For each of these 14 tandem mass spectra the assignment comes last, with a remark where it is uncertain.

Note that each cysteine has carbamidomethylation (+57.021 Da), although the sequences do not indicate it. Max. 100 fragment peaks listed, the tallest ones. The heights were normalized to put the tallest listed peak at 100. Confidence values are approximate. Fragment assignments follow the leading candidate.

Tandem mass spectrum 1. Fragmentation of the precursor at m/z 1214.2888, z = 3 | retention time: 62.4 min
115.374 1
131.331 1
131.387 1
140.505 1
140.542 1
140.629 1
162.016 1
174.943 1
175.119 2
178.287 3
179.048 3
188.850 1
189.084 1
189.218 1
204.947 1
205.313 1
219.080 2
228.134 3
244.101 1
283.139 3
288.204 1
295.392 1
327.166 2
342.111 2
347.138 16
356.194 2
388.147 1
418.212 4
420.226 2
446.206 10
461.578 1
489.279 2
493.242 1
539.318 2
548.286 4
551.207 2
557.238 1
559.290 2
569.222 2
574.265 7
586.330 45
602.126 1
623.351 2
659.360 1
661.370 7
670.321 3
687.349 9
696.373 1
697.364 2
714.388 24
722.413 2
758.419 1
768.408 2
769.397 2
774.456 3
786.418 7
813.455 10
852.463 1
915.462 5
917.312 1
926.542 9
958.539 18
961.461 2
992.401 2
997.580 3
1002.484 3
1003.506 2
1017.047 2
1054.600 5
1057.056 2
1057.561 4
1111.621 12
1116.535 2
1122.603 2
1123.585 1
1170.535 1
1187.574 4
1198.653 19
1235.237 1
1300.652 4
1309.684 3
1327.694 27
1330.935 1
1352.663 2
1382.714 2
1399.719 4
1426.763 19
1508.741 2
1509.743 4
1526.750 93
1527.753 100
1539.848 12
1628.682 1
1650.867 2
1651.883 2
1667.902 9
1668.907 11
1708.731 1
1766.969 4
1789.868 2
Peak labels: no ion series assigned
Call: unassigned

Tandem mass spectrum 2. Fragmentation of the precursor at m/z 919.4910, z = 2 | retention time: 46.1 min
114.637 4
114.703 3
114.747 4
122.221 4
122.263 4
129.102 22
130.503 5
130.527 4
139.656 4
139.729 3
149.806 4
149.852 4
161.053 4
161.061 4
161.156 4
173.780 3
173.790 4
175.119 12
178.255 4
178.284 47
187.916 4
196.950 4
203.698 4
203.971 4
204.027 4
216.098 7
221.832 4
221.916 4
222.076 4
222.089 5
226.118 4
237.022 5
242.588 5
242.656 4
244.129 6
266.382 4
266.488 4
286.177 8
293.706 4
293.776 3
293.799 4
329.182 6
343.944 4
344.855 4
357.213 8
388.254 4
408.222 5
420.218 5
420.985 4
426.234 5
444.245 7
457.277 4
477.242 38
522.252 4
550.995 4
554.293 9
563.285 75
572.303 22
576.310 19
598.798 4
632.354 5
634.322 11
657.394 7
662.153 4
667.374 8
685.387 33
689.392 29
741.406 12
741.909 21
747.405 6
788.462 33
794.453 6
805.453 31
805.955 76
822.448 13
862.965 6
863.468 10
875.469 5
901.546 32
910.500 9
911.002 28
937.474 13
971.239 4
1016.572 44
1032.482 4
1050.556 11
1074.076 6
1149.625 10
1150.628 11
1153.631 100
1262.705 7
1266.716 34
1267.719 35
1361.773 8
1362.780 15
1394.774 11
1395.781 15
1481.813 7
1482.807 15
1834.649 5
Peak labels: no ion series assigned
Call: no confident match

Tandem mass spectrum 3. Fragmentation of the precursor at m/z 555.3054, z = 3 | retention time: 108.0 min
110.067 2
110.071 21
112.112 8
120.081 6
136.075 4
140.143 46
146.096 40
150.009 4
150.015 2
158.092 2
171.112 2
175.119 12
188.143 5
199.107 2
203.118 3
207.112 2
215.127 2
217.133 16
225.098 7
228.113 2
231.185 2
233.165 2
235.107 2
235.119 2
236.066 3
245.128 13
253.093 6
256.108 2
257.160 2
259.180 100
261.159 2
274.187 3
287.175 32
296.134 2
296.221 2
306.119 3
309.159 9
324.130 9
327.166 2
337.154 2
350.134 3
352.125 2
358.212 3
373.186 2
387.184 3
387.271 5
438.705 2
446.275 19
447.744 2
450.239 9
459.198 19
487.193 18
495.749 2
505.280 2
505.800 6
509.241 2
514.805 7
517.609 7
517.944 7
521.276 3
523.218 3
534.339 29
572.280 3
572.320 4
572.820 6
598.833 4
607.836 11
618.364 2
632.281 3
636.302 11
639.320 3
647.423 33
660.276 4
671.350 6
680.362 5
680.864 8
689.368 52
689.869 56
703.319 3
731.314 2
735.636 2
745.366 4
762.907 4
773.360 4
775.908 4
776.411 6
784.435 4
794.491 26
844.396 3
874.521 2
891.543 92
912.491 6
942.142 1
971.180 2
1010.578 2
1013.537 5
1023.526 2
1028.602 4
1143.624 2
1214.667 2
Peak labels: no ion series assigned
Call: no confident match

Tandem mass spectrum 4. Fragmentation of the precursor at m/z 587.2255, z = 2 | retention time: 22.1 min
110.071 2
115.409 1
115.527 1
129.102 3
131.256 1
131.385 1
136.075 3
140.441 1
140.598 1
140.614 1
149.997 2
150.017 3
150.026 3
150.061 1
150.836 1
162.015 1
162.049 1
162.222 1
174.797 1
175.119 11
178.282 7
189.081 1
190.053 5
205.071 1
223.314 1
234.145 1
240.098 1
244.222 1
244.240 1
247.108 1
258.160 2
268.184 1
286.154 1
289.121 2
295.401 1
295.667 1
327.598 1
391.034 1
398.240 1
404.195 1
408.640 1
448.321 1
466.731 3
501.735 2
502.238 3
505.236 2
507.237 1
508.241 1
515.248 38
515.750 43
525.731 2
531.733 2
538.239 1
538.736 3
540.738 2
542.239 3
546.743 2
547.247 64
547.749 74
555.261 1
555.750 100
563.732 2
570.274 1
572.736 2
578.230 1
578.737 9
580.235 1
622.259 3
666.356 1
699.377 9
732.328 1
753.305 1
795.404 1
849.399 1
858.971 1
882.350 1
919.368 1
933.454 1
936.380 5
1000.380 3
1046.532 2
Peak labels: no ion series assigned
Call: none found

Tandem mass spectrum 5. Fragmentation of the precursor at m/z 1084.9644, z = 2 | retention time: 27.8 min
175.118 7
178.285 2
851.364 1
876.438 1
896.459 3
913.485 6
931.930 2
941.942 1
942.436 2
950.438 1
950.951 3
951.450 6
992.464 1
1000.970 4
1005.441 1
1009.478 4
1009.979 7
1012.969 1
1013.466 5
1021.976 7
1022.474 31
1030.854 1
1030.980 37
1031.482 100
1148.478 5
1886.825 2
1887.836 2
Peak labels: no ion series assigned
Call: unknown

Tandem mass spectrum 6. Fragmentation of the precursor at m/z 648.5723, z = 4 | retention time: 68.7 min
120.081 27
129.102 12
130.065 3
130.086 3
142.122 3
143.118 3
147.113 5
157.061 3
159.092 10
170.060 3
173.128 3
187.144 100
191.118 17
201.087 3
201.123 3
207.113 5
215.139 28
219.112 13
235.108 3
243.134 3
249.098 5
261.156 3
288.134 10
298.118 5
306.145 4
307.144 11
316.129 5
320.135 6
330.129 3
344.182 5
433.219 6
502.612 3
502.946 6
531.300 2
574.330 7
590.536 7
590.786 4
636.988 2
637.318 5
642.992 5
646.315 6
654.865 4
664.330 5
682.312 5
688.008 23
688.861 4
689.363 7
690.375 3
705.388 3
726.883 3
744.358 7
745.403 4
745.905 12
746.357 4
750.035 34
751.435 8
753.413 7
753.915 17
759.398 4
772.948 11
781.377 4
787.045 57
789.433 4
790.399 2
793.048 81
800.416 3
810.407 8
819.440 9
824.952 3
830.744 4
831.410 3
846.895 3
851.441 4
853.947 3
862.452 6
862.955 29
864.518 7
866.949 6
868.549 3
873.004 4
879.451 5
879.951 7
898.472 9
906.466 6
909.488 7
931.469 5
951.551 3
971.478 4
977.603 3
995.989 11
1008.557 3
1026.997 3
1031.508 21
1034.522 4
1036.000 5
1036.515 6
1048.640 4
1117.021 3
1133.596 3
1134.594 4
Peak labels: no ion series assigned
Call: unassigned

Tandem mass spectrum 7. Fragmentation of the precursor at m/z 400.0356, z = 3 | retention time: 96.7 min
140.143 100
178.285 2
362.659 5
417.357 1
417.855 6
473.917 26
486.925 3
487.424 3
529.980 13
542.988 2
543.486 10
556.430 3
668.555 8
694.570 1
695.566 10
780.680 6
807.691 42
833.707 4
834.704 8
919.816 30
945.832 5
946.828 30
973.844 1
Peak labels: no ion series assigned
Call: unknown

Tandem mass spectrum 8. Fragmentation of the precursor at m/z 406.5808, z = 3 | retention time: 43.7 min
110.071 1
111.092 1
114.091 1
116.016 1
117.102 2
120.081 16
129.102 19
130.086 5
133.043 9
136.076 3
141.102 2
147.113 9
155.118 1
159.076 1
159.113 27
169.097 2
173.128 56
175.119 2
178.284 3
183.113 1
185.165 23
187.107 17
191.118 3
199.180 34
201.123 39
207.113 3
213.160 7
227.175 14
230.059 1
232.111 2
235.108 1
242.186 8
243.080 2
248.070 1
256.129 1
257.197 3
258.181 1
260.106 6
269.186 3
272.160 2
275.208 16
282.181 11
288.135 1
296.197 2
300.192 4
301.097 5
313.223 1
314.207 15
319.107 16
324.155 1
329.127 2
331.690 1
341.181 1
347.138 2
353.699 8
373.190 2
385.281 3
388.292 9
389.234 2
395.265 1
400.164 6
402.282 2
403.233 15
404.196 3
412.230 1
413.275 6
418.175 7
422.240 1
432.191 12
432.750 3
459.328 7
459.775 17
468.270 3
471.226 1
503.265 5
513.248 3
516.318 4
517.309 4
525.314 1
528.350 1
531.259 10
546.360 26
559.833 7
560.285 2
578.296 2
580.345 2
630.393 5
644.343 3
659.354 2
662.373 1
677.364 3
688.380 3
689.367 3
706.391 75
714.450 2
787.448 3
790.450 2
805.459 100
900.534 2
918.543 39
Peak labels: no ion series assigned
Call: no reliable match

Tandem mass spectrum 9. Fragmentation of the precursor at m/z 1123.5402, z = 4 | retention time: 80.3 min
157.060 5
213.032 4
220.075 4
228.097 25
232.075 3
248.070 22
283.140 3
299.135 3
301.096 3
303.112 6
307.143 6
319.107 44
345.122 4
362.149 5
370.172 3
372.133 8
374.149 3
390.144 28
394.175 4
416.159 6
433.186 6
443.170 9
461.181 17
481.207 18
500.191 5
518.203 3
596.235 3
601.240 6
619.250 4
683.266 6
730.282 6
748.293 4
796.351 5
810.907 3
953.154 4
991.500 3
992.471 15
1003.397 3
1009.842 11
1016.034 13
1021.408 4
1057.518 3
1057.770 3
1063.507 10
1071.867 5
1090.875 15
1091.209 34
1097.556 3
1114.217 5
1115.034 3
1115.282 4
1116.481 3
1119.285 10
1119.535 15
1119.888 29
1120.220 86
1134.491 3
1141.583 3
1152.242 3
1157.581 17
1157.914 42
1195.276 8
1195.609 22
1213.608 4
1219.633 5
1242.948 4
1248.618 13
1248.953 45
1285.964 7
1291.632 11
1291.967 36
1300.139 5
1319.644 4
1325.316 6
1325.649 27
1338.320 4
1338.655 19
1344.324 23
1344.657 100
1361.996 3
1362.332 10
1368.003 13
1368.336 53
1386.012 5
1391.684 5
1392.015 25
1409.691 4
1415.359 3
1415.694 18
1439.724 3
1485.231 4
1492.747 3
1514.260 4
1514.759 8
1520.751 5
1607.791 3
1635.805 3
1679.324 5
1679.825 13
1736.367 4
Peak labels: no ion series assigned
Call: unknown

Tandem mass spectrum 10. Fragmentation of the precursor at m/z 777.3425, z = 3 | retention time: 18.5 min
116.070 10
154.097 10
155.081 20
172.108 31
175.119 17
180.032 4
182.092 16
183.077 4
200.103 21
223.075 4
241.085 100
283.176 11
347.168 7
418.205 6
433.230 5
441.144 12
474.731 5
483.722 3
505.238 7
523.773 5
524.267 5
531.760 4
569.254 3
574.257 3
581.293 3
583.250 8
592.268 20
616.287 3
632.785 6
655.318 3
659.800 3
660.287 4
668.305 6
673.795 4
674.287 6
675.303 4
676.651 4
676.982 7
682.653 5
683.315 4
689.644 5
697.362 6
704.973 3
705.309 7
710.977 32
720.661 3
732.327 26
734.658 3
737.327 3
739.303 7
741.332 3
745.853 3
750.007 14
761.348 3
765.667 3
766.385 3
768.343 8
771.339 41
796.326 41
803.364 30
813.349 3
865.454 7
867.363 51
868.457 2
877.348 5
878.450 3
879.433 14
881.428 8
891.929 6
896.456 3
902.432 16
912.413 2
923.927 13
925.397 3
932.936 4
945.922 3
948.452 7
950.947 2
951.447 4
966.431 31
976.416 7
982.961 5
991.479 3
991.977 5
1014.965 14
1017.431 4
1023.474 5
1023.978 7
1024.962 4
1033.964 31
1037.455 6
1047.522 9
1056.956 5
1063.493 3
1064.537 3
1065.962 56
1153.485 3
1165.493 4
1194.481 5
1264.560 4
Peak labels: no ion series assigned
Call: unidentified

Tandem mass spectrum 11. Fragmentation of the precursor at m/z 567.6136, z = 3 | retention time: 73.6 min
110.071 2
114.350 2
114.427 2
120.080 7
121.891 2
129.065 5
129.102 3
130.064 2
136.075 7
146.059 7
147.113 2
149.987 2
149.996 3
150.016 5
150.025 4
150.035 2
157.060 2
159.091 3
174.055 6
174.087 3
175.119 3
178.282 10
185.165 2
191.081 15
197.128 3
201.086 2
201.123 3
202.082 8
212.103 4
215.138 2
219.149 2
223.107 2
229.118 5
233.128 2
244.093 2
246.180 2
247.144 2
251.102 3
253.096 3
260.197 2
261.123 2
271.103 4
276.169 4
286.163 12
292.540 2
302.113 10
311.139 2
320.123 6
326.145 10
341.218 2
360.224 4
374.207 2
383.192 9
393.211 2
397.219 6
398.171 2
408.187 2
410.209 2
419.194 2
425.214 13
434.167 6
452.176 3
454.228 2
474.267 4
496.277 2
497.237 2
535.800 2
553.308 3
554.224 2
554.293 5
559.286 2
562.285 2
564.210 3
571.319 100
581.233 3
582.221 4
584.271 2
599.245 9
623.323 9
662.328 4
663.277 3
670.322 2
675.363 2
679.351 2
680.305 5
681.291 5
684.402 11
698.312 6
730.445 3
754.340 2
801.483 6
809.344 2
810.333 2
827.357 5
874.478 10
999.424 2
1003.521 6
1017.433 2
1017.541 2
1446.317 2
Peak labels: no ion series assigned
Call: no reliable match

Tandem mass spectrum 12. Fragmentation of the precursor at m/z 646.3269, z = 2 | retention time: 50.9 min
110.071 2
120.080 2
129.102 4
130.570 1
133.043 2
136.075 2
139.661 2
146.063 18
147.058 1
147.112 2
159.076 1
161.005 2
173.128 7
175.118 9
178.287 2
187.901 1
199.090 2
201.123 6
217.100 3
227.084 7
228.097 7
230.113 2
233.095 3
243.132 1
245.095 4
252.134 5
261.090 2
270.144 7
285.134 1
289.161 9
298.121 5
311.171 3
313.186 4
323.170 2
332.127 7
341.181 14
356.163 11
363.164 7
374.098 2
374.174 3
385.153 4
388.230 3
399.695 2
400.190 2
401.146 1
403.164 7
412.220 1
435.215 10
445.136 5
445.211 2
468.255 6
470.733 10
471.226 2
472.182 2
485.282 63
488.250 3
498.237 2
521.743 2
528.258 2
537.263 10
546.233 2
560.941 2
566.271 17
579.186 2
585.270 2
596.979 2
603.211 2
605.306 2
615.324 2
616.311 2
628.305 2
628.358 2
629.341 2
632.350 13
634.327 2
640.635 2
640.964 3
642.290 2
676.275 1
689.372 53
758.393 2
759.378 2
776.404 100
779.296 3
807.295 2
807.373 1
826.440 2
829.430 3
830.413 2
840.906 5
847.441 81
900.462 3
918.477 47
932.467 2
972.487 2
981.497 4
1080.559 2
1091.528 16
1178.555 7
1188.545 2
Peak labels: no ion series assigned
Call: no peptide assigned

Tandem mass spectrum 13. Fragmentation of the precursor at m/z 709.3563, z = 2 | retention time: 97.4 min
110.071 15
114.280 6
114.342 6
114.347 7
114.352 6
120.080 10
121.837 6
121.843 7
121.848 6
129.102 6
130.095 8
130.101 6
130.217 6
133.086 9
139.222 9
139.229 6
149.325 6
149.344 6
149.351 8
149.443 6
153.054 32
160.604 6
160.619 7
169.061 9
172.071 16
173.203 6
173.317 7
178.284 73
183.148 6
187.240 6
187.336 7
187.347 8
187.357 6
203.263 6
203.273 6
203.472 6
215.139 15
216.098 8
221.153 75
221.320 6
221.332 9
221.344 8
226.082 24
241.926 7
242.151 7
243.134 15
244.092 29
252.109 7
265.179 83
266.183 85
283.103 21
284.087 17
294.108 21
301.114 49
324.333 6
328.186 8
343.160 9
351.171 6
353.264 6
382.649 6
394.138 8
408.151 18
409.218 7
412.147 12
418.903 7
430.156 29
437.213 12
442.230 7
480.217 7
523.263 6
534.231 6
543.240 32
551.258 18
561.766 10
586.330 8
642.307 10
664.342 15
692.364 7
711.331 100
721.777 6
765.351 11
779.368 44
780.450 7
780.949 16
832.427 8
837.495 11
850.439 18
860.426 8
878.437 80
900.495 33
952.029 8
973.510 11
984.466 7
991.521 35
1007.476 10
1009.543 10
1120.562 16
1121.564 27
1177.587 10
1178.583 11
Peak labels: no ion series assigned
Call: unknown

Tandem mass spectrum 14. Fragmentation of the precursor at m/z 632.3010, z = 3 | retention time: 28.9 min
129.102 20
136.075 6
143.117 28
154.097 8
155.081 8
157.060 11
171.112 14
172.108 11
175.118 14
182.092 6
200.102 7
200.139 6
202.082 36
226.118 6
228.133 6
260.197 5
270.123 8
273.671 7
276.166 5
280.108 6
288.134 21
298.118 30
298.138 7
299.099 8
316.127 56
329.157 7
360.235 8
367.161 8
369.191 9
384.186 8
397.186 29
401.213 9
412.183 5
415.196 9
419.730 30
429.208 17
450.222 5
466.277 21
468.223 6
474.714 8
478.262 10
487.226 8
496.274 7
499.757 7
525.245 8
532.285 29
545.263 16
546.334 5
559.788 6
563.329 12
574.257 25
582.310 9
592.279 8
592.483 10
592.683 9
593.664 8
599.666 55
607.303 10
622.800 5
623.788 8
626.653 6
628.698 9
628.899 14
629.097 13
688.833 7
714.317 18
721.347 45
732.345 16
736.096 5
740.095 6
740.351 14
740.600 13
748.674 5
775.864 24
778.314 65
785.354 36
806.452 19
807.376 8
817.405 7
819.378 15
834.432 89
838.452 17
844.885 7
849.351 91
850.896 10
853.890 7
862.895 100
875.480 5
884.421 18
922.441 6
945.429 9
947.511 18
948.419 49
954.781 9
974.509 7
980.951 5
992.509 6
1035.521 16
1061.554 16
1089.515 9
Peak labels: no ion series assigned
Call: no confident match

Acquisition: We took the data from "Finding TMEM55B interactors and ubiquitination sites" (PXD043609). Origin (species): Homo sapiens. The study asks how the lysosomal protein TMEM55B coordinates cellular responses to oxidative stress. GFP-tagged TMEM55B (wild type or the PPXY-motif mutant P66A) was immunoprecipitated from U2OS cells treated with or without sodium arsenite, and the interactors and ubiquitination sites of TMEM55B were identified by mass spectrometry. Conditions of this sample: strain: U2OS; material: cells; genotype: overexpression of TMEM55B-GFP; extract: GFP immunoprecipitation, gel bands. Peptides were generated by digestion with trypsin. Instrument = Orbitrap Fusion Lumos; fragmentation = HCD.